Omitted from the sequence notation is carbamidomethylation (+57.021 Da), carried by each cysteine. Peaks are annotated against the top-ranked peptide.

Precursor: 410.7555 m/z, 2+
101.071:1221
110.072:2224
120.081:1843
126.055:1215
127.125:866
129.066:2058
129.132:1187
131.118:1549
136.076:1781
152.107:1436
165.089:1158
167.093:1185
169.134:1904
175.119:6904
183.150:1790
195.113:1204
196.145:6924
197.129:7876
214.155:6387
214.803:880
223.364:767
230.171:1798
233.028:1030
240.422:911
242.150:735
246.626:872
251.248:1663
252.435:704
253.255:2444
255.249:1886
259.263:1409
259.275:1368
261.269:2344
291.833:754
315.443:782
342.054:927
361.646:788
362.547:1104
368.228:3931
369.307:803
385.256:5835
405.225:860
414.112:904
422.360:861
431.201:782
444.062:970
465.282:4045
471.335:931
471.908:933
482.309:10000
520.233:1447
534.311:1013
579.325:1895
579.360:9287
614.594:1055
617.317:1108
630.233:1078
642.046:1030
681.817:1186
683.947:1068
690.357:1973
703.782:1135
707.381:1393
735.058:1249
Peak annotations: 175.12 y1, 385.26 y3, 482.31 y4, 579.36 y5, 242.15 b2, 368.23 y3-NH3, 465.28 y4-NH3, 101.07 a1, 214.16 a2
Match: QLPPPIR - fairly high
Modified residues: none
Elemental formula: C38H65N11O9
Monoisotopic mass: 819.4967 Da
Precursor mass error: -0.3 ppm
Share of listed intensity explained: 37%
Species: Mytilus galloprovincialis
Neutral mass: 819.496 Da
Order not fixed by the main ion series: Q1-L2, P5-I6

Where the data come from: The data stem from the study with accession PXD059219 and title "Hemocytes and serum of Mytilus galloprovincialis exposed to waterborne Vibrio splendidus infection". The biological material was derived from Mytilus galloprovincialis. The sample: run type: fraction series; material: hemocytes; tmt mix: 5 control and 5 Vibrio splendidus infected pools; fraction: high pH fraction 2. The proteins were cleaved with trypsin. The measurements were made on LTQ Orbitrap Elite.